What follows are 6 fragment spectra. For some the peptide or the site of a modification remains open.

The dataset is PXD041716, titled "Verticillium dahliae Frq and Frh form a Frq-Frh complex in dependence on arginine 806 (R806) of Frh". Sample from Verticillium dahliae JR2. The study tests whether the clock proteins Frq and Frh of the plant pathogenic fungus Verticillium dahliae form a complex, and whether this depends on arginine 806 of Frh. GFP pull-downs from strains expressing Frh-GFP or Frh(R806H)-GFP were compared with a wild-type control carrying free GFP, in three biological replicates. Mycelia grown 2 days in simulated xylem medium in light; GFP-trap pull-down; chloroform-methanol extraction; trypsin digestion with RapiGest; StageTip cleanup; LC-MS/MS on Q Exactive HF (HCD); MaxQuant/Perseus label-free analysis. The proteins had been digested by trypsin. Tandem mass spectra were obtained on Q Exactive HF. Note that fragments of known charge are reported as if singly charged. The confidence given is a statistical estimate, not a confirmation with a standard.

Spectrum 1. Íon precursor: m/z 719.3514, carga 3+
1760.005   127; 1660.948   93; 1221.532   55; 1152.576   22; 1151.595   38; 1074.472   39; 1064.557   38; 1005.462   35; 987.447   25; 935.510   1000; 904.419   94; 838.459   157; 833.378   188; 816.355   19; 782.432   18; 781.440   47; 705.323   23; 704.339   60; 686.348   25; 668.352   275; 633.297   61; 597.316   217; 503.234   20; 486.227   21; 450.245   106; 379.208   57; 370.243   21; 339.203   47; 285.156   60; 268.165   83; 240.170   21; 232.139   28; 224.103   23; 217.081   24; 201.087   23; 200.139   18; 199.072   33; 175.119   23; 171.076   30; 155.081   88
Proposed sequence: KNQDFAEATSEPGLAFAFGR
Posterior probability: 99%
Competing matches: none in contention
Mass error: -0.5 ppm
Matched intensity: 86%
Matched peaks:
* 175.119 = y1+
* 232.139 = y2+
* 379.208 = y3+
* 450.245 = y4+
* 597.316 = y5+
* 668.352 = y6+
* 781.440 = y7+
* 838.459 = y8+
* 935.510 = y9+
* 1064.557 = y10+
* 1151.595 = y11+
* 486.227 = b4+
* 633.297 = b5+
* 704.339 = b6+
* 833.378 = b7+
* 904.419 = b8+
* 1005.462 = b9+
* 503.234 = b9++
* 1221.532 = b11+
* 816.355 = b7-NH3+
* 987.447 = b9-H2O+
* 1074.472 = b10-H2O+
* 155.081 = int(PG)
* 199.072 = int(SE-H2O)
* 201.087 = int(AE)
* 217.081 = int(SE)
* 268.165 = int(PGL)
* 339.203 = int(PGLA)

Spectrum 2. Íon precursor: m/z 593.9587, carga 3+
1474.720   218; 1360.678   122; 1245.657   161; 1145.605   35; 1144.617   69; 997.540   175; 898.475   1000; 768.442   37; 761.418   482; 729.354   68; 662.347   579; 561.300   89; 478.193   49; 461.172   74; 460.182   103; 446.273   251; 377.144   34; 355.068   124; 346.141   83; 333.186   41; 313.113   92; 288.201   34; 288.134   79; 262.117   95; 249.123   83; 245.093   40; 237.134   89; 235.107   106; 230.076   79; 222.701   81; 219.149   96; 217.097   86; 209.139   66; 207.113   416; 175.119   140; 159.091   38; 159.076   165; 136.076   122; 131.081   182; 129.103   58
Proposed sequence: ASFNDTFVHVTDLTGR
Posterior probability: 99%
Competing matches: none in contention
Mass error: -2.5 ppm
Matched intensity: 83%
Matched peaks:
* 175.119 = y1+
* 333.186 = y3+
* 446.273 = y4+
* 561.300 = y5+
* 662.347 = y6+
* 761.418 = y7+
* 898.475 = y8+
* 997.540 = y9+
* 1144.617 = y10+
* 1245.657 = y11+
* 1360.678 = y12+
* 1474.720 = y13+
* 159.076 = b2+
* 729.354 = y13-NH3++
* 288.134 = b3-H2O+
* 131.081 = a2+
* 207.113 = int(SF-CO)
* 209.139 = int(VH-CO)
* 217.097 = int(SF-H2O)
* 230.076 = int(ND)
* 235.107 = int(SF)
* 237.134 = int(VH)
* 249.123 = int(TF)
* 262.117 = int(FN)
* 377.144 = int(FND)
* 478.193 = int(FNDT)

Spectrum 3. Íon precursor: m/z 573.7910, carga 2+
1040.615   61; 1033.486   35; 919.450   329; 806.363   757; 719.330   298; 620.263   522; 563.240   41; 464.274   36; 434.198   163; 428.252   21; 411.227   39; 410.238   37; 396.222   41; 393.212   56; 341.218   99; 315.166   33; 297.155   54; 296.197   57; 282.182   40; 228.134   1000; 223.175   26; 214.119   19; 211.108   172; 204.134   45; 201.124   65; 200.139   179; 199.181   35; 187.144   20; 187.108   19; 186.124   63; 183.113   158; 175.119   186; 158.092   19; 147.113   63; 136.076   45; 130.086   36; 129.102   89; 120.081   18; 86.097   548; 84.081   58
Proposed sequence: LNISVGESGDR
Posterior probability: 99%
Competing matches: none in contention
Mass error: -0.2 ppm
Matched intensity: 85%
Matched peaks:
* 175.119 = y1+
* 434.198 = y4+
* 563.240 = y5+
* 620.263 = y6+
* 719.330 = y7+
* 806.363 = y8+
* 919.450 = y9+
* 1033.486 = y10+
* 228.134 = b2+
* 341.218 = b3+
* 428.252 = b4+
* 158.092 = y1-NH3+
* 211.108 = b2-NH3+
* 410.238 = b4-H2O+
* 411.227 = b4-NH3+
* 200.139 = a2+
* 183.113 = int(IS-H2O)
* 187.108 = int(SV)
* 201.124 = int(IS)
* 297.155 = int(NIS-H2O)
* 315.166 = int(NIS)
* 86.097 = immonium L/I

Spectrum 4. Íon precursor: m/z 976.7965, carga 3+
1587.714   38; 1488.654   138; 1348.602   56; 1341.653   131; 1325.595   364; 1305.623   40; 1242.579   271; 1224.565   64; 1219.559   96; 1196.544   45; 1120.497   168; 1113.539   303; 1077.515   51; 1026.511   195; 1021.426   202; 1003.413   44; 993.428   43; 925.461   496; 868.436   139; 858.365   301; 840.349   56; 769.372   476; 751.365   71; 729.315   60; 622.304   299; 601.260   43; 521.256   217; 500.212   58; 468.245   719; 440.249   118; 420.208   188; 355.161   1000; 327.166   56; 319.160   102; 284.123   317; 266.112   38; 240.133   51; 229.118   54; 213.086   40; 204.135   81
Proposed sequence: DPAAIPWSETGAEYVVESTGVFTTTDK[Carbamidomethyl]
Posterior probability: 45%
Competing matches: DPAAIPWSETGAEYVVESTGVFTTTD[Carbamidomethyl]K 30%
Matched peaks for the first candidate:
* 204.135 = y1+
* 319.160 = y2+
* 420.208 = y3+
* 521.256 = y4+
* 622.304 = y5+
* 769.372 = y6+
* 868.436 = y7+
* 925.461 = y8+
* 1026.511 = y9+
* 1113.539 = y10+
* 1242.579 = y11+
* 1341.653 = y12+
* 213.086 = b2+
* 284.123 = b3+
* 355.161 = b4+
* 468.245 = b5+
* 1196.544 = b12+
* 1325.595 = b13+
* 1488.654 = b14+
* 1587.714 = b15+
* 1224.565 = y11-H2O+
* 266.112 = b3-H2O+
* 327.166 = a4+
* 440.249 = a5+
* 229.118 = int(VE)
* 240.133 = int(PAA)
* 500.212 = int(PWSE)
* 601.260 = int(PWSET)

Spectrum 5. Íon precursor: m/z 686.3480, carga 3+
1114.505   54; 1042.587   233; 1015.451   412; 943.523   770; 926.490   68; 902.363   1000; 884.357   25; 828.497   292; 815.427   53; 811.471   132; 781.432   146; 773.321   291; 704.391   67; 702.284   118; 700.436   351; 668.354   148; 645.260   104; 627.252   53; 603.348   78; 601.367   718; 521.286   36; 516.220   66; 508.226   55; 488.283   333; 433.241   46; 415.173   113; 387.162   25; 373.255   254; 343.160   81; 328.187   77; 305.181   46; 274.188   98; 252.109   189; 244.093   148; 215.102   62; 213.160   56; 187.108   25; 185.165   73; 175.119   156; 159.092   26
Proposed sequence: [Carbamidomethyl]-GHYTEGAELVDQVLDVVR
Posterior probability: 45%
Competing matches: GH[Carbamidomethyl]YTEGAELVDQVLDVVR 25%
Matched peaks for the first candidate:
* 175.119 = y1+
* 274.188 = y2+
* 373.255 = y3+
* 488.283 = y4+
* 601.367 = y5+
* 700.436 = y6+
* 828.497 = y7+
* 943.523 = y8+
* 1042.587 = y9+
* 252.109 = b2+
* 415.173 = b3+
* 516.220 = b4+
* 645.260 = b5+
* 702.284 = b6+
* 773.321 = b7+
* 387.162 = b7++
* 902.363 = b8+
* 1015.451 = b9+
* 508.226 = b9++
* 1114.505 = b10+
* 811.471 = y7-NH3+
* 926.490 = y8-NH3+
* 627.252 = b5-H2O+
* 884.357 = b8-H2O+
* 185.165 = int(LV-CO)
* 187.108 = int(VD-CO)
* 213.160 = int(LV)
* 215.102 = int(VD)
* 244.093 = int(DQ)
* 328.187 = int(LVD)
* 343.160 = int(VDQ)

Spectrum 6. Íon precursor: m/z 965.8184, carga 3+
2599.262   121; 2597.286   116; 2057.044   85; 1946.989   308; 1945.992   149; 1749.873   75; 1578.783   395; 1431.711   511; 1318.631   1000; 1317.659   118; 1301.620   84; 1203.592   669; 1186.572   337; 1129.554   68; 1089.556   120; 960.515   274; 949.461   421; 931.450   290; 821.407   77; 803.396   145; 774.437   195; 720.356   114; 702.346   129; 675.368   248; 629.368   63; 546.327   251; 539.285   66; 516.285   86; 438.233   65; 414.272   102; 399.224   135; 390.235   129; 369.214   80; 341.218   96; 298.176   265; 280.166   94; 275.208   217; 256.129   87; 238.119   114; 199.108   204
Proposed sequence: TPVTGTYTQPTGLFIN[Deamidated]NEWVEGVDKK
Posterior probability: 85%
Competing matches: TPVTGTYTQPTGLFINN[Deamidated]EWVEGVDKK 10%; PTVTGTYTQPTGLFIN[Deamidated]NEWVEGVDKK 5%
Mass error: -0.1 ppm
Matched intensity: 91%
Matched peaks for the first candidate:
* 275.208 = y2+
* 390.235 = y3+
* 546.327 = y5+
* 675.368 = y6+
* 774.437 = y7+
* 960.515 = y8+
* 1089.556 = y9+
* 1203.592 = y10+
* 1318.631 = y11+
* 1431.711 = y12+
* 1578.783 = y13+
* 1946.989 = y17+
* 199.108 = b2+
* 298.176 = b3+
* 399.224 = b4+
* 720.356 = b7+
* 821.407 = b8+
* 949.461 = b9+
* 1317.659 = b13+
* 2057.044 = y18-H2O+
* 280.166 = b3-H2O+
* 438.233 = b5-H2O+
* 539.285 = b6-H2O+
* 702.346 = b7-H2O+
* 803.396 = b8-H2O+
* 931.450 = b9-H2O+
* 1129.554 = b11-H2O+
* 1186.572 = b12-H2O+
* 238.119 = int(PTG-H2O)
* 256.129 = int(PTG)
* 369.214 = int(PTGL)
* 516.285 = int(PTGLF)
* 629.368 = int(PTGLFI)